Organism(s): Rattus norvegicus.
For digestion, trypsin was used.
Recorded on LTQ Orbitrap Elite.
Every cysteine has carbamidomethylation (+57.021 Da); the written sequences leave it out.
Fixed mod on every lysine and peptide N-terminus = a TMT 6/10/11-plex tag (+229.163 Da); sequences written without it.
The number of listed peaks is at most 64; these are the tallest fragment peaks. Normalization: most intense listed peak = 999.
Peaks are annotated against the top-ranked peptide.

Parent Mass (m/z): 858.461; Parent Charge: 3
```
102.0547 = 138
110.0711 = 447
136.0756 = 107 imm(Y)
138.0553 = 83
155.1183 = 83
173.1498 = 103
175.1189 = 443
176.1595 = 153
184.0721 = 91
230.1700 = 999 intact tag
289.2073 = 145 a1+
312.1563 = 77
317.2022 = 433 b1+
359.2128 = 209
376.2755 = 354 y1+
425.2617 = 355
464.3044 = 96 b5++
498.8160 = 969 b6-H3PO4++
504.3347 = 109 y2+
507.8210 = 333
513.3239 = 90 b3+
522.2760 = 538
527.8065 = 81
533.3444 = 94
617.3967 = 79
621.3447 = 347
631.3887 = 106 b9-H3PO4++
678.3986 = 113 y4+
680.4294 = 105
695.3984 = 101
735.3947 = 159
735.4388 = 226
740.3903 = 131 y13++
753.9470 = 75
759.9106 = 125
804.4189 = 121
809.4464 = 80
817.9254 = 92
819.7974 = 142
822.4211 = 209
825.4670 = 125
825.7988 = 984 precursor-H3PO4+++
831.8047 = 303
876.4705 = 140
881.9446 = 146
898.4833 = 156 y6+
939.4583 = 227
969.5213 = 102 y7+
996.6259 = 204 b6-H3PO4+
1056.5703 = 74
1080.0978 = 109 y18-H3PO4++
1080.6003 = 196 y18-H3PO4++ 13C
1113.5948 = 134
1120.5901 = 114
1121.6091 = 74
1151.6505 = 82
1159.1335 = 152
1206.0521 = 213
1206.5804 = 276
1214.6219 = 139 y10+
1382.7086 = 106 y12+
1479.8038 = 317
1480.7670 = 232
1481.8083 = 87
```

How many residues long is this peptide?
Length: 19 residues.

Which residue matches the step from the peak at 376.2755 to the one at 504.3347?
The two peaks differ by 128.0592; this matches glutamine (Q), residue mass 128.0586.

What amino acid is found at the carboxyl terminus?
Lysine (K).

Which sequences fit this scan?
SPVGKS[Phospho]PPATGSAYGSSQK
Confidence: 99%

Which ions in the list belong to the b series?
b1, b3 and b5.

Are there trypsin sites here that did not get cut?
Missed sites: 1, after K5.

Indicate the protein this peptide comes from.
Thyroid hormone receptor-associated protein 3 (Thrap3, Q5M7V8), residues 315 to 333; it is shared, with other genes numbering 1.

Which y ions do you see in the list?
y1, y2, y4, y6, y7, y10, y12 and y13.